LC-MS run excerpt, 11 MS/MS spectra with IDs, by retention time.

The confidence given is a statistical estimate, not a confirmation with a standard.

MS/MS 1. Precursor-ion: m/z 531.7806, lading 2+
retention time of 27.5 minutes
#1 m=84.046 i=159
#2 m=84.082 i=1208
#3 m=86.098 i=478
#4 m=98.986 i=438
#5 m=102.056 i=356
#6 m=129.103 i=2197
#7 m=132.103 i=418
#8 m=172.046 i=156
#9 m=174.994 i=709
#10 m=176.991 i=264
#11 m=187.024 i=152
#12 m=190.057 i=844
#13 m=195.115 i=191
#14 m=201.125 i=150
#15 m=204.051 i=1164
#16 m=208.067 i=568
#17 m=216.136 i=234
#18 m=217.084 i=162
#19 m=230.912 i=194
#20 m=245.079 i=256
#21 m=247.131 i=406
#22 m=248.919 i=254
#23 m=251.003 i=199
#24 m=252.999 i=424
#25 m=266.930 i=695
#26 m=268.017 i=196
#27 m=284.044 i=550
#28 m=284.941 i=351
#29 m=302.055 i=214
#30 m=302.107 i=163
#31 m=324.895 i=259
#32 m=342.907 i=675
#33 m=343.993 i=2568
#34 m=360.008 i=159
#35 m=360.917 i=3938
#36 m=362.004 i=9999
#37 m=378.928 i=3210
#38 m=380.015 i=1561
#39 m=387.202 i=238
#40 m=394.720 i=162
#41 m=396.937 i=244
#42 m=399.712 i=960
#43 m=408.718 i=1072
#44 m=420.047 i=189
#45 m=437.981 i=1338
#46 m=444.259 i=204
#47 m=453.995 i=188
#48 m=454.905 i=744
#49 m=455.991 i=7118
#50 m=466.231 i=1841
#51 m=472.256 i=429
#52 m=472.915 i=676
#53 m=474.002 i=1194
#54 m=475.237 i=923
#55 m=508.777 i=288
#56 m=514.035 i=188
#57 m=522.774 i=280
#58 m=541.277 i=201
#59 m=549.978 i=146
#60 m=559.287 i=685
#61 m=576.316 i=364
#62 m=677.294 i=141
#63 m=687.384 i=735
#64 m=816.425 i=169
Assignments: 132.103 = y1 +L; 247.131 = y2 +D; 472.256 = b4; 559.287 = b5 +S; 687.384 = b6 +K; 816.425 = b7 +E; 408.718 = b7++; 466.231 = b8++ +D; 541.277 = b5-H2O; 399.712 = b7-H2O++; 444.259 = a4; 522.774 = parent-H2O++; 84.046 = immonium E-H2O; 84.082 = immonium K-NH3; 86.098 = immonium L/I; 102.056 = immonium E
Likeliest peptide: RESVSKEDL, 90%
Modified residues: none | Monoisotopic mass: 1061.5353 Da | Backbone bonds with an ion: 5 of 8 | Protein match: Pantothenate kinase 3 (PANK3, Q9H999)

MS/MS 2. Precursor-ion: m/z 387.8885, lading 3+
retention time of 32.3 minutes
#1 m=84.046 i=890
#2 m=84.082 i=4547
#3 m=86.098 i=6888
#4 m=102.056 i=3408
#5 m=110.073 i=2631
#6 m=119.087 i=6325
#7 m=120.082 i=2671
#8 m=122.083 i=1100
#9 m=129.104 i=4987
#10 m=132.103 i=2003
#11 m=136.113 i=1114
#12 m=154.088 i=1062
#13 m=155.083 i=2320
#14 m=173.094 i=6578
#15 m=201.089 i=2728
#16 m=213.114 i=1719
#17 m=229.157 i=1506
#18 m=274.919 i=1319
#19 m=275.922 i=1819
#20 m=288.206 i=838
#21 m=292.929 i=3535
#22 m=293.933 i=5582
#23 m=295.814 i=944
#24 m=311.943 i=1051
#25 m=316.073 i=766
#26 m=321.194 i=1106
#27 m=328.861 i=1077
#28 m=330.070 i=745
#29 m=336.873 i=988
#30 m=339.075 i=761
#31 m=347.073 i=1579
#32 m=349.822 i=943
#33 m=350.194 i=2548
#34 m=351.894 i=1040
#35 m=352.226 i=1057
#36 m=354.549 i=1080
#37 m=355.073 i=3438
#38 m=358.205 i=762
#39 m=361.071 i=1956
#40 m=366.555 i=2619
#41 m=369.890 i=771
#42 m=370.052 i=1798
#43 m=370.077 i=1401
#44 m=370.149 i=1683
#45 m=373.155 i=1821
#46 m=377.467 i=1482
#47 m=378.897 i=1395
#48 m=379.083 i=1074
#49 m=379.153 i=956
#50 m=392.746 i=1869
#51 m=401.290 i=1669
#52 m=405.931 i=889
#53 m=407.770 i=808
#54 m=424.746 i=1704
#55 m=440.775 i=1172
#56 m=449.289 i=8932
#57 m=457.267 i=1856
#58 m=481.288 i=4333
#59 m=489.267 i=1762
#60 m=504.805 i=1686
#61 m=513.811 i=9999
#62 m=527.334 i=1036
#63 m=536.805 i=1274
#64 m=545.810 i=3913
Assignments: 132.103 = y1 +L; 288.206 = y2 +R; 401.290 = y3 +L; 407.770 = y6++ +REK; 481.288 = y7++ +M[+15.9949]; 321.194 = y7+++; 545.810 = y8++ +E; 201.089 = b2 +AE; 449.289 = y7-CH4SO++; 513.811 = y8-CH4SO++; 536.805 = y8-H2O++; 173.094 = a2; 366.555 = parent-CH4SO+++; 527.334 = internal REKL; 84.046 = immonium E-H2O; 84.082 = immonium K-NH3; 86.098 = immonium L/I; 102.056 = immonium E
Likeliest peptide: AEM[+15.9949]REKLRL, 98%
Modified residues: oxidation on M3 | Monoisotopic mass: 1160.6336 Da | Backbone bonds with an ion: 6 of 8 | Protein match: Protein FAM193A (FAM193A, P78312)

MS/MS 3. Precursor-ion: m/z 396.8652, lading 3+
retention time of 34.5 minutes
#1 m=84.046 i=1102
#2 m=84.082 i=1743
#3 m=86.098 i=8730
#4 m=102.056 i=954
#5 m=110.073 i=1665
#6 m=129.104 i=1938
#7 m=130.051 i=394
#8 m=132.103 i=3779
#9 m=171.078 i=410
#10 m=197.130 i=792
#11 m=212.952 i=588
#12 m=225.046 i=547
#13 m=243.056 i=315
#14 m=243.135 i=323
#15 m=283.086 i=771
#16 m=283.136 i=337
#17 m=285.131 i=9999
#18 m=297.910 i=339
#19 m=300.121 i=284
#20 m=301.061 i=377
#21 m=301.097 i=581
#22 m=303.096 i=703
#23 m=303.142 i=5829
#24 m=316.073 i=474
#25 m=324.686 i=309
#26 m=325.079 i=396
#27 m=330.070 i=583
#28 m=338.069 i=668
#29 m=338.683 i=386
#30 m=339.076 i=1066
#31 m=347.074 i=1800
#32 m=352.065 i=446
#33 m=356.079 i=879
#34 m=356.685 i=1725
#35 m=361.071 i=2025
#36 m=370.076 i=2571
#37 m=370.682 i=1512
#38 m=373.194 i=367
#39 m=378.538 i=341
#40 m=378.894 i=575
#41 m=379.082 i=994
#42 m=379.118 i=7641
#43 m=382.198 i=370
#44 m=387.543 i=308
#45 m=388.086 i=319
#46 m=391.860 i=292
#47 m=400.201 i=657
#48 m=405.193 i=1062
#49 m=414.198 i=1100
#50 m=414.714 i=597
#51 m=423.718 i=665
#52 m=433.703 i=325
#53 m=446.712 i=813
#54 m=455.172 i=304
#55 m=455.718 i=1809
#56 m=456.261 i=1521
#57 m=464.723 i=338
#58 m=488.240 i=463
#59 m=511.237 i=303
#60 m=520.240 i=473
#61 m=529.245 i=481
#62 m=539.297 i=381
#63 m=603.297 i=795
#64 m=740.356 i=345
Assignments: 132.103 = y1 +I; 456.261 = b4; 603.297 = b5 +M[+15.9949]; 740.356 = b6 +H; 370.682 = b6++; 414.198 = b7++ +S; 464.723 = b8++ +T; 529.245 = b9++ +E; 243.135 = y2-H2O; 539.297 = b5-CH4SO; 405.193 = b7-H2O++; 455.718 = b8-H2O++; 520.240 = b9-H2O++; 84.046 = immonium E-H2O; 86.098 = immonium L/I; 102.056 = immonium E; 110.073 = immonium H
Likeliest peptide: RLADM[+15.9949]HSTEI, 99%
Modified residues: oxidation on M5 | Monoisotopic mass: 1187.5605 Da | Backbone bonds with an ion: 6 of 9 | Protein match: Nuclear pore complex protein Nup155 (NUP155, O75694)

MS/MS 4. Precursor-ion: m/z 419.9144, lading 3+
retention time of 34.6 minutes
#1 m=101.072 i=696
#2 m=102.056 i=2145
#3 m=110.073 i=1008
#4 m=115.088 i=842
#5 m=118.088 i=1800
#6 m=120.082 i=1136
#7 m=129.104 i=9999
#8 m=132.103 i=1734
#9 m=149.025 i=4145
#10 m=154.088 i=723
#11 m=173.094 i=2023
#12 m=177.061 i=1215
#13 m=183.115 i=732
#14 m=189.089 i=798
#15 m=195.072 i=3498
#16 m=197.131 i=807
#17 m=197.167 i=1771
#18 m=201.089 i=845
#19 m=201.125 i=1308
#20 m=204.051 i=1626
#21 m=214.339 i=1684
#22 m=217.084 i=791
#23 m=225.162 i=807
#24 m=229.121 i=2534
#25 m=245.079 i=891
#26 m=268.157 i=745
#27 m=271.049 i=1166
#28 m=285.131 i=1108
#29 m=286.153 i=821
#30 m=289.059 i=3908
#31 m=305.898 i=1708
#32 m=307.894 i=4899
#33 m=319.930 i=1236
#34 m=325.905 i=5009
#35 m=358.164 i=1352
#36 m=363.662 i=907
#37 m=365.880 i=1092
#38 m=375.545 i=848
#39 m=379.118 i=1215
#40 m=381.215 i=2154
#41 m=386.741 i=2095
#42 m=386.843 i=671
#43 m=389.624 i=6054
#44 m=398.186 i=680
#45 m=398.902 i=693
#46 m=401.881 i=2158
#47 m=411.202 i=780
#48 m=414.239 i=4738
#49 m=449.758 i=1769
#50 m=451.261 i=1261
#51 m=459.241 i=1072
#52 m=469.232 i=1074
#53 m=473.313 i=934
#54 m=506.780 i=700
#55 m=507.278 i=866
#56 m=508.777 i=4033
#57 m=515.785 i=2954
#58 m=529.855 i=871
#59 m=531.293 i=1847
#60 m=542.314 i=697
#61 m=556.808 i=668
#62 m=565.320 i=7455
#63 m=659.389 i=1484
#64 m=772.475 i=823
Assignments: 118.088 = y1 +V; 531.293 = y4 +RQE; 659.389 = y5 +K; 772.475 = y6 +L; 386.741 = y6++; 451.261 = y7++ +E; 508.777 = y8++ +D; 565.320 = y9++ +L; 229.121 = y2-H2O; 358.164 = y3-NH3; 556.808 = y9-NH3++; 225.162 = b2-NH3; 469.232 = b4-NH3; 414.239 = parent-NH3+++; 542.314 = internal KRQE; 101.072 = immonium Q; 102.056 = immonium E
Likeliest peptide: KLDELKRQEV, 99%
Modified residues: none | Monoisotopic mass: 1256.7089 Da | Backbone bonds with an ion: 7 of 9

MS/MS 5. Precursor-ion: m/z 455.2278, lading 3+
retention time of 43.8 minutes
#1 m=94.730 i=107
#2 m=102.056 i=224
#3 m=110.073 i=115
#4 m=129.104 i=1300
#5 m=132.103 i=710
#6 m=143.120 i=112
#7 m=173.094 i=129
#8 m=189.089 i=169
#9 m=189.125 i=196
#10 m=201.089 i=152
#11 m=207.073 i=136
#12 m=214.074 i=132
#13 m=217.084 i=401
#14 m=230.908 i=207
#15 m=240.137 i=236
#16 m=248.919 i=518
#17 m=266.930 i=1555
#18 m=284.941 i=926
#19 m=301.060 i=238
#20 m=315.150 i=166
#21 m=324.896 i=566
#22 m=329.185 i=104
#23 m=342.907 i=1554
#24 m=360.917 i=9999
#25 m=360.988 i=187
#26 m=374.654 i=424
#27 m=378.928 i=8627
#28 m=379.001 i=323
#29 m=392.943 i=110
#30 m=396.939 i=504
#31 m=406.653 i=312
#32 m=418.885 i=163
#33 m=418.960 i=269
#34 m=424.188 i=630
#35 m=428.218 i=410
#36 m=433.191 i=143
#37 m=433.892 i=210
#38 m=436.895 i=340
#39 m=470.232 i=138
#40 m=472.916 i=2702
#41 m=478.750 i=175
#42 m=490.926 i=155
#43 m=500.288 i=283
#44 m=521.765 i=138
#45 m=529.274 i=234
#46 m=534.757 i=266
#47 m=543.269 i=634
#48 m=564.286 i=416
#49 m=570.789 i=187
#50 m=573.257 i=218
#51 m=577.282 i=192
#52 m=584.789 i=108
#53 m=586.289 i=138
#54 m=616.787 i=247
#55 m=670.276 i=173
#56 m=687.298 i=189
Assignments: 132.103 = y1 +L; 564.286 = y4 +REM[+15.9949]; 329.185 = b3 +KEA; 573.257 = b5 +ED; 687.298 = b6 +N; 478.750 = b8++ +IR; 543.269 = b9++ +E; 616.787 = b10++ +M[+15.9949]; 500.288 = y4-CH4SO; 240.137 = b2-H2O; 670.276 = b6-NH3; 470.232 = b8-NH3++; 534.757 = b9-NH3++; 433.892 = parent-CH4SO+++; 102.056 = immonium E
Likeliest peptide: KEAEDNIREM[+15.9949]L, 90%
Modified residues: oxidation on M10 | Monoisotopic mass: 1362.6449 Da | Backbone bonds with an ion: 7 of 10 | Protein match: Prefoldin subunit 1 (PFDN1, O60925)

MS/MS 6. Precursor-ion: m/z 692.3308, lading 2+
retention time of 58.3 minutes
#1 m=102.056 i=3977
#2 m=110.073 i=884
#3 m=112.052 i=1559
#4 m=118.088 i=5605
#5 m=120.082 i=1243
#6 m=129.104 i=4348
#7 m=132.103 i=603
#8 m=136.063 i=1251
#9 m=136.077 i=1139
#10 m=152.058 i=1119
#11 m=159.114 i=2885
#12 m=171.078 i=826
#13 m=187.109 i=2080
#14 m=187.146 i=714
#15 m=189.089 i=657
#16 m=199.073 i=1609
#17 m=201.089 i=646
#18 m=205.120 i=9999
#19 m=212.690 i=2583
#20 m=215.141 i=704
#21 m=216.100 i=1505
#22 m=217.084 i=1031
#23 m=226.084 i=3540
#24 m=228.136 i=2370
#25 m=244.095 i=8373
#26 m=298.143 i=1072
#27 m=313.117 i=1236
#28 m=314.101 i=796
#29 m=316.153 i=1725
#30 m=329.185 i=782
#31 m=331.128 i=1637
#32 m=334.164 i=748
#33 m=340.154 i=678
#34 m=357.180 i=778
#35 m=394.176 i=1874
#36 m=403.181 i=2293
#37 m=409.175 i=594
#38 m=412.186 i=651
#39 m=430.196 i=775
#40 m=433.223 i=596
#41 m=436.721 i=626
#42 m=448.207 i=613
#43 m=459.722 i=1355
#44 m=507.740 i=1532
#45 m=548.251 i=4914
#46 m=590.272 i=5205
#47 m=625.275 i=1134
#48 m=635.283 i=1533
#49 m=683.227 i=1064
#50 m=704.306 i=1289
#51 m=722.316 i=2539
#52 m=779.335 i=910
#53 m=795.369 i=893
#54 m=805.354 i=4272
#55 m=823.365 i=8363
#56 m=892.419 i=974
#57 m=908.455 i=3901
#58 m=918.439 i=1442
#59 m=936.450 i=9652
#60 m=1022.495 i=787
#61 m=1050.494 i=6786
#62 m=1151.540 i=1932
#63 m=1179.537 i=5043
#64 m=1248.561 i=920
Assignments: 118.088 = y1 +V; 205.120 = y2 +S; 334.164 = y3 +E; 448.207 = y4 +N; 433.223 = b3 +REF; 548.251 = b4 +D; 635.283 = b5 +S; 722.316 = b6 +S; 823.365 = b7 +T; 412.186 = b7++; 936.450 = b8 +L; 1050.494 = b9 +N; 1179.537 = b10 +E; 590.272 = b10++; 187.109 = y2-H2O; 316.153 = y3-H2O; 430.196 = y4-H2O; 704.306 = b6-H2O; 805.354 = b7-H2O; 403.181 = b7-H2O++; 918.439 = b8-H2O; 459.722 = b8-H2O++; 1248.561 = b11-H2O; 625.275 = b11-NH3++; 795.369 = a7; 908.455 = a8; 1022.495 = a9; 1151.540 = a10; 171.078 = internal ST-H2O; 187.146 = internal TL-CO; 189.089 = internal ST; 199.073 = internal ES-H2O; 215.141 = internal TL; 216.100 = internal NE-CO; 217.084 = internal ES; 226.084 = internal NE-H2O; 228.136 = internal LN; 244.095 = internal NE; 313.117 = internal NES-H2O; 329.185 = internal TLN; 331.128 = internal NES; 357.180 = internal LNE; 102.056 = immonium E; 120.082 = immonium F
Likeliest peptide: REFDSSTLNESV, 99%
Modified residues: none | Monoisotopic mass: 1382.6314 Da | Backbone bonds with an ion: 9 of 11 | Protein match: Protein YIPF6 (YIPF6, Q96EC8)

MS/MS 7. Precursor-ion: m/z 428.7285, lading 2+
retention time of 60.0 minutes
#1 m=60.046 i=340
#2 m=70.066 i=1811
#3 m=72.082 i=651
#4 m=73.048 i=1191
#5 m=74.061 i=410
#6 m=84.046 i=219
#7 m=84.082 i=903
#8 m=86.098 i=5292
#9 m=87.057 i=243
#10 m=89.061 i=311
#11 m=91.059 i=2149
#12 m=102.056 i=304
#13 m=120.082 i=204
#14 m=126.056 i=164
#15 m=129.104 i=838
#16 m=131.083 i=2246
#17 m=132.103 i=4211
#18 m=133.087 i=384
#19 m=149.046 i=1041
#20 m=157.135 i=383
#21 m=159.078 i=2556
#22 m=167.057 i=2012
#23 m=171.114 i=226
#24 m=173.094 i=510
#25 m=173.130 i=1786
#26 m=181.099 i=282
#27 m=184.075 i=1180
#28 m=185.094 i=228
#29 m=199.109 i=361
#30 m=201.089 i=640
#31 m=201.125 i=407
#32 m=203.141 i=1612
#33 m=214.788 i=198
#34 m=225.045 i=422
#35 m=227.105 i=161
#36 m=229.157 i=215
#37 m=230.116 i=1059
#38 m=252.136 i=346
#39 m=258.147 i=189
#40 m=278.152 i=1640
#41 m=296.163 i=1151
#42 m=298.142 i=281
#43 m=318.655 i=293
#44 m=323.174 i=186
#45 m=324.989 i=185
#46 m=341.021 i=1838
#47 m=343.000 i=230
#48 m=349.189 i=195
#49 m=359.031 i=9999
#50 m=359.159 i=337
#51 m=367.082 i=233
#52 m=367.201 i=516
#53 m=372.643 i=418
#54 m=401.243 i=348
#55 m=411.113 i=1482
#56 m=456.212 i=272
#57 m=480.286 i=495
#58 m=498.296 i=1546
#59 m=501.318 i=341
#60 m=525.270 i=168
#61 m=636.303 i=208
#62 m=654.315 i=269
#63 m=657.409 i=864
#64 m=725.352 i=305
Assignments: 132.103 = y1 +L; 203.141 = y2 +A; 401.243 = y4 +PT; 498.296 = y5 +P; 159.078 = b2 +SA; 230.116 = b3 +A; 359.159 = b4 +E; 456.212 = b5 +P; 654.315 = b7 +PT; 725.352 = b8 +A; 480.286 = y5-H2O; 636.303 = b7-H2O; 60.046 = a1; 131.083 = a2; 278.152 = internal PPT-H2O; 296.163 = internal PPT; 298.142 = internal AEP; 367.201 = internal PPTA; 70.066 = immonium P; 74.061 = immonium T; 84.046 = immonium E-H2O; 86.098 = immonium L/I; 102.056 = immonium E
Likeliest peptide: SAAEPPTAL, 99%
Modified residues: none | Monoisotopic mass: 855.4338 Da | Backbone bonds with an ion: 6 of 8 | Protein match: Fanconi anemia group C protein (FANCC, Q00597)

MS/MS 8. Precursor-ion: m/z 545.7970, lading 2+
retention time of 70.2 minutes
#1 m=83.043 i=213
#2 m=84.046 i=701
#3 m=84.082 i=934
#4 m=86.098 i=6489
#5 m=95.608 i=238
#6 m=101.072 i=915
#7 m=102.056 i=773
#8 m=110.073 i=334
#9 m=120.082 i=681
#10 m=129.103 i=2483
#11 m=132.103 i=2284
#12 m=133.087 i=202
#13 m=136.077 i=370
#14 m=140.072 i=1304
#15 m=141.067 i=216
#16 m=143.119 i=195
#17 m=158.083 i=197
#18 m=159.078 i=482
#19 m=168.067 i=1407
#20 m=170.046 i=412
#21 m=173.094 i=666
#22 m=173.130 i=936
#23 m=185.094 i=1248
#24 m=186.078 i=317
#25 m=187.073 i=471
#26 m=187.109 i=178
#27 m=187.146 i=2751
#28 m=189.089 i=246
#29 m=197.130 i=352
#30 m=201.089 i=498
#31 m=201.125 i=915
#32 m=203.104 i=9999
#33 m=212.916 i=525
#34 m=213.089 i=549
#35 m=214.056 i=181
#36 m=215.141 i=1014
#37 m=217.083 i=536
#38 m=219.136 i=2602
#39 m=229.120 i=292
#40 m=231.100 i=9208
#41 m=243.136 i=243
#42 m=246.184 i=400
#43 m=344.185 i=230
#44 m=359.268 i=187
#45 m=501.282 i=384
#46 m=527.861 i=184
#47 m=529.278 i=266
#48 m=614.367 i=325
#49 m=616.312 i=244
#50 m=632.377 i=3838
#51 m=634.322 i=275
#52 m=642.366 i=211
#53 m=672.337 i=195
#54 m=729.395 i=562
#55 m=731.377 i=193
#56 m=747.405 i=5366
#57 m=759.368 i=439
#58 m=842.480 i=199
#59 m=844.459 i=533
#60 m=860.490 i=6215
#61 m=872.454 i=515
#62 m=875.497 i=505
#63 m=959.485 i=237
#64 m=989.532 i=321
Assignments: 132.103 = y1 +L; 219.136 = y2 +S; 632.377 = y6; 747.405 = y7 +D; 860.490 = y8 +I; 989.532 = y9 +E; 231.100 = b2 +TE; 344.185 = b3 +I; 672.337 = b6 +DGR; 759.368 = b7 +S; 872.454 = b8 +I; 959.485 = b9 +S; 201.125 = y2-H2O; 614.367 = y6-H2O; 729.395 = y7-H2O; 842.480 = y8-H2O; 213.089 = b2-H2O; 203.104 = a2; 731.377 = a7; 844.459 = a8; 215.141 = internal EI-CO; 229.120 = internal ID; 243.136 = internal EI; 84.046 = immonium E-H2O; 86.098 = immonium L/I; 102.056 = immonium E
Likeliest peptide: TEIDGRSISL, 99%
Modified residues: none | Monoisotopic mass: 1089.5666 Da | Backbone bonds with an ion: 8 of 9 | Protein match: Nucleolin (NCL, P19338)

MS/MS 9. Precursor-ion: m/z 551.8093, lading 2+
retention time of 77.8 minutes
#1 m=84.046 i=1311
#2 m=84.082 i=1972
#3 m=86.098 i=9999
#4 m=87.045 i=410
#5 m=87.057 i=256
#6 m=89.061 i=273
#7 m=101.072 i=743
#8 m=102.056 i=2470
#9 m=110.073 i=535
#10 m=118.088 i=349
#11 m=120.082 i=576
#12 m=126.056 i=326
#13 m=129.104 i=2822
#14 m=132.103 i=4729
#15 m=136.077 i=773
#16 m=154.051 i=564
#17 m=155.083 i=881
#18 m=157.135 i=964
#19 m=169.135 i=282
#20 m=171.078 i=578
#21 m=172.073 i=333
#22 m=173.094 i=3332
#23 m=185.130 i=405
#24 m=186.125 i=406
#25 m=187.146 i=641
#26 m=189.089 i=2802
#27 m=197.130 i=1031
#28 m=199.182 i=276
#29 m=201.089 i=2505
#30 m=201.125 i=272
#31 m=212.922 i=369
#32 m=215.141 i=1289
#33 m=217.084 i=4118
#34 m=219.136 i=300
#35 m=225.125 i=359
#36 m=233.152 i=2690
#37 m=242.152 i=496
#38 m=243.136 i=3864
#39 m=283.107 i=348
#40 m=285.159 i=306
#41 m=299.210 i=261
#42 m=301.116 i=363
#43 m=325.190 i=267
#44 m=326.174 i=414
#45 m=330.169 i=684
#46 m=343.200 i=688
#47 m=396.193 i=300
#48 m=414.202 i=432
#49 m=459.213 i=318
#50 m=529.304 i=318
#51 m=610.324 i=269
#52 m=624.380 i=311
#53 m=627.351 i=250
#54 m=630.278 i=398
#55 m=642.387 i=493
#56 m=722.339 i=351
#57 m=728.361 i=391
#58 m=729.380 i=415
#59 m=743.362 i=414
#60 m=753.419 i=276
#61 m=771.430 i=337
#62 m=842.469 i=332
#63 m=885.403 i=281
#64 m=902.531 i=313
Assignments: 118.088 = y1 +V; 173.094 = b2 +TA; 529.304 = b5 +VEK; 642.387 = b6 +L; 771.430 = b7 +E; 155.083 = b2-H2O; 624.380 = b6-H2O; 753.419 = b7-H2O; 84.046 = immonium E-H2O; 84.082 = immonium K-NH3; 86.098 = immonium L/I; 102.056 = immonium E
Likeliest peptide: TAVEKLEVDV, 85%
Modified residues: none | Monoisotopic mass: 1101.5918 Da | Backbone bonds with an ion: 5 of 9

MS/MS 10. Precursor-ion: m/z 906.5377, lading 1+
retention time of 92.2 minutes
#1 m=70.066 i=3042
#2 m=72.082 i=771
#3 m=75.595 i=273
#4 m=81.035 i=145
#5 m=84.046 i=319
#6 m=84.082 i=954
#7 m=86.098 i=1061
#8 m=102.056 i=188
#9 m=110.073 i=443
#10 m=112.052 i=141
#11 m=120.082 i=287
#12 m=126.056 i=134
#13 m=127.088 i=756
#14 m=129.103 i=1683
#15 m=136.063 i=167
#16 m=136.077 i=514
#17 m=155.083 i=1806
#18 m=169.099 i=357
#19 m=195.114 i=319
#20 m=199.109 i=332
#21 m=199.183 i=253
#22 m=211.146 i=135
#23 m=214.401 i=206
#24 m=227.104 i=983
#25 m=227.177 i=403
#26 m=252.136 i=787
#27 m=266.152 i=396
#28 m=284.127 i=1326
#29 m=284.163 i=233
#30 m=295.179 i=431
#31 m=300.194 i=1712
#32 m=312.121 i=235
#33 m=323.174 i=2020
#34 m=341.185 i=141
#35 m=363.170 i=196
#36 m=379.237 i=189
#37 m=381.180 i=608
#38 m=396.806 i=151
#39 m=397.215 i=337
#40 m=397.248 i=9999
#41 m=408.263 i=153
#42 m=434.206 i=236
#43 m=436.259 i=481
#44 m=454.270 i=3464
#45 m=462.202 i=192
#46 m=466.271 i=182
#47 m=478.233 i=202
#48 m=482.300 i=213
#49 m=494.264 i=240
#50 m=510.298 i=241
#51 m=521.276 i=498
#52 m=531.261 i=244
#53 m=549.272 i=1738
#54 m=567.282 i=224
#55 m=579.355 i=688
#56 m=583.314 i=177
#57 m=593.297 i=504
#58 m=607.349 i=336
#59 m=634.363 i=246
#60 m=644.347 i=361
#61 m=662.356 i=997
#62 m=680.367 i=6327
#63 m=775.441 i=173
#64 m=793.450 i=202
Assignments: 300.194 = y3 +PAI; 397.248 = y4 +P; 454.270 = y5 +G; 583.314 = y6 +E; 680.367 = y7 +P; 793.450 = y8 +L; 227.177 = b2 +LL; 510.298 = b5 +PEG; 607.349 = b6 +P; 775.441 = b8 +PA; 379.237 = y4-H2O; 662.356 = y7-H2O; 199.183 = a2; 482.300 = a5; 579.355 = a6; 127.088 = internal GP-CO; 155.083 = internal GP; 169.099 = internal PA; 195.114 = internal PP; 199.109 = internal PE-CO; 211.146 = internal LP; 227.104 = internal PE; 252.136 = internal GPP; 266.152 = internal PPA; 284.127 = internal PEG; 323.174 = internal GPPA; 381.180 = internal PEGP; 397.215 = internal LPEG; 478.233 = internal PEGPP; 549.272 = internal PEGPPA; 70.066 = immonium P; 84.046 = immonium E-H2O; 86.098 = immonium L/I; 102.056 = immonium E
Likeliest peptide: LLPEGPPAI, 99%
Modified residues: none | Monoisotopic mass: 905.5222 Da | Backbone bonds with an ion: 7 of 8 | Protein match: Homocysteine-responsive endoplasmic reticulum-resident ubiquitin-like domain member 1 protein (HERPUD1, Q15011)

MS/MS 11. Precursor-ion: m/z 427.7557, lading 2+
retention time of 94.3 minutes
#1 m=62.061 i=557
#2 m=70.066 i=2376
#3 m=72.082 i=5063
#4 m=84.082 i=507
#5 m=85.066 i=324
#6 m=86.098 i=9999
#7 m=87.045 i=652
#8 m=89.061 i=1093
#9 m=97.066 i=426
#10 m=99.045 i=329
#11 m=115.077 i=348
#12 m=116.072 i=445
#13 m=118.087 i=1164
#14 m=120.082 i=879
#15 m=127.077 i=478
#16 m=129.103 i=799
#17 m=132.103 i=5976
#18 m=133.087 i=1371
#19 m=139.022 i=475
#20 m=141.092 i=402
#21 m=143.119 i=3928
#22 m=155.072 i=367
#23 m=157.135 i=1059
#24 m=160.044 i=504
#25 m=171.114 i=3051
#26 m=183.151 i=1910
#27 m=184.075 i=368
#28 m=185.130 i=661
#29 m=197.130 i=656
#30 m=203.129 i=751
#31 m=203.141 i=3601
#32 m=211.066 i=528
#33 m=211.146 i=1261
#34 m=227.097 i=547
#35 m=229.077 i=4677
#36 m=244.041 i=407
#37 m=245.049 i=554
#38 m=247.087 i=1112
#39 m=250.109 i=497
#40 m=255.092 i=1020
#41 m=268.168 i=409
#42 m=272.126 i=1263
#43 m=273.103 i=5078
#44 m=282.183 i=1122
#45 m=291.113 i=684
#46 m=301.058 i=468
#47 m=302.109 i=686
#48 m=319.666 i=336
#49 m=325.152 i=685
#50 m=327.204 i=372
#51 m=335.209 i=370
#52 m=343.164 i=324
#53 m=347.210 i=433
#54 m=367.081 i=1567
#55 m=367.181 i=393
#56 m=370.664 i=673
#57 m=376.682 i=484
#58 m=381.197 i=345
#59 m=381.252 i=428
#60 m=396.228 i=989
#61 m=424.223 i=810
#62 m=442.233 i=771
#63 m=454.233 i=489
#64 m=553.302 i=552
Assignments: 132.103 = y1 +L; 203.141 = y2 +A; 171.114 = b2 +AV; 327.204 = b4 +VG; 442.233 = b5 +D; 185.130 = y2-H2O; 424.223 = b5-H2O; 143.119 = a2; 183.151 = internal PI-CO; 211.146 = internal PI; 272.126 = internal VGD; 282.183 = internal PIA; 70.066 = immonium P; 72.082 = immonium V; 86.098 = immonium L/I
Likeliest peptide: AVVGDPIAL, 99%
Modified residues: none | Monoisotopic mass: 853.4909 Da | Backbone bonds with an ion: 5 of 8 | Protein match: Probable helicase with zinc finger domain (HELZ, P42694)

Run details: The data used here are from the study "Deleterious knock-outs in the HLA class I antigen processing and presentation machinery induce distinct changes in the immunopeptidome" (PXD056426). The sample was obtained from Homo sapiens. Experimental condition: strain: HAP1; material: cultured cells; extract: HLA class I immunopeptides (W6/32 immunoprecipitation). There was no protease digestion in this experiment. The measurements used Q Exactive HF as the mass spectrometer and HCD for fragmentation.